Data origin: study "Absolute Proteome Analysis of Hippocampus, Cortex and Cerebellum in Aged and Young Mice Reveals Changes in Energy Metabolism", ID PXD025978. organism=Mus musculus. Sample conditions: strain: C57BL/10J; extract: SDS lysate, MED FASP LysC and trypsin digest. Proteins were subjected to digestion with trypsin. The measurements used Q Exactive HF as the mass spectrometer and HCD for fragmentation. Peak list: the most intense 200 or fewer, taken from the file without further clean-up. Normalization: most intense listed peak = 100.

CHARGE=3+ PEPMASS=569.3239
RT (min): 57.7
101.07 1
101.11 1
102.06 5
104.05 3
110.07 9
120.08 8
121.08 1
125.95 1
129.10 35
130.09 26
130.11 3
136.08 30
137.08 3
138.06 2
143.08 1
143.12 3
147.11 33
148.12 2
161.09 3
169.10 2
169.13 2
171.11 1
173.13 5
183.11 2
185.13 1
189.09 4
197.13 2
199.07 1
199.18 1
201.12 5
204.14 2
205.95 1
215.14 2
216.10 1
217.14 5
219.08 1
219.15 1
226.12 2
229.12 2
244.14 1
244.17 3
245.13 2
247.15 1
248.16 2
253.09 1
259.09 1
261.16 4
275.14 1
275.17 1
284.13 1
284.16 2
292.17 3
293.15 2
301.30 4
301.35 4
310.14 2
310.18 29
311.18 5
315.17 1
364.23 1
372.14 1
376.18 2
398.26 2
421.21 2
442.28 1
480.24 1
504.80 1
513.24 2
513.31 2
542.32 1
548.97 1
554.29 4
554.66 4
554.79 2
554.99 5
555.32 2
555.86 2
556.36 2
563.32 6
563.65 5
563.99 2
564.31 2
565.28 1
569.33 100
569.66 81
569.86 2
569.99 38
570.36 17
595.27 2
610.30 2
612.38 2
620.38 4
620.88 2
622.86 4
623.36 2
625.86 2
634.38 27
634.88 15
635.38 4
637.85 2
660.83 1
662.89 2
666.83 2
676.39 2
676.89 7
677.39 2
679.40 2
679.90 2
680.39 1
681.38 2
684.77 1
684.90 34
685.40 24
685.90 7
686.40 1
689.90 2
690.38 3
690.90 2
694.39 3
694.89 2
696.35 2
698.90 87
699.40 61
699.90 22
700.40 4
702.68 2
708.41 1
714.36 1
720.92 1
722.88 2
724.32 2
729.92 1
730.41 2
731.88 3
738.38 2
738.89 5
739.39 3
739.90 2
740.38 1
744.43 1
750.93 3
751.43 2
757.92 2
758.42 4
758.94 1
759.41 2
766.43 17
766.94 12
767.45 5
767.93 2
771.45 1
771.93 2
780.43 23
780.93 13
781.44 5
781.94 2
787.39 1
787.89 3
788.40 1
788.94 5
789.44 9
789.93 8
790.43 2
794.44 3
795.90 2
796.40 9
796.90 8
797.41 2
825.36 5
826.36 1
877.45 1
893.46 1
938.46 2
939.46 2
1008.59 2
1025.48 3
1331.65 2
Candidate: TSLIRRIQGIEEYK 0.90
PTMs: none; Chemical formula: C75H128N22O23; Calculated mass: 1704.9523 Da; Matched intensity: 64%; Cleavages seen: 6 of 13; Protein: Cytoplasmic dynein 1 light intermediate chain 1 (Dync1li1, Q8R1Q8); Organism: Mus musculus; Residues whose order the peaks leave open: T1-S2, L3-R6, I7-G9, I10-E11
Explained peaks:
y1 147.11
y2 310.18
b2 189.09
b6(2+) 364.23
b9(2+) 513.31
b11(2+) 634.38
b12(2+) 698.90
b13(2+) 780.43
y1-H2O 129.10
y1-NH3 130.09
y2-H2O 292.17
y2-NH3 293.15
y3-H2O 421.21
y10-NH3(2+) 637.85
y11-NH3(2+) 694.39
y12-NH3(2+) 750.93
y13-NH3(2+) 794.44
b3-H2O 284.16
b9-NH3 1008.59
b9-NH3(2+) 504.80
b11-NH3(2+) 625.86
b12-H2O(2+) 689.90
b12-NH3(2+) 690.38
a2 161.09
prec-H2O(3+) 563.32
prec(3+) 569.33
internal-GI-CO 143.12
internal-GI 171.11
internal-SL-CO 173.13
internal-SL-H2O 183.11
internal-SL 201.12
internal-EE 259.09
Imm-Q 101.07
Imm-K 101.11
Imm-E 102.06
Imm-Y 136.08
y1-H2O 13C 130.11
Imm-Y 13C 137.08
y1 13C 148.12
y2 13C 311.18
prec-H2O(3+) 13C 563.65
prec-H2O(3+) 13C2 563.99
prec(3+) 13C 569.66
prec(3+) 13C2 569.99
b11(2+) 13C 634.88
b11(2+) 13C2 635.38
y11-NH3(2+) 13C 694.89
b12(2+) 13C 699.40
b12(2+) 13C2 699.90
b12(2+) 13C3 700.40
y12-NH3(2+) 13C 751.43
b13(2+) 13C 780.93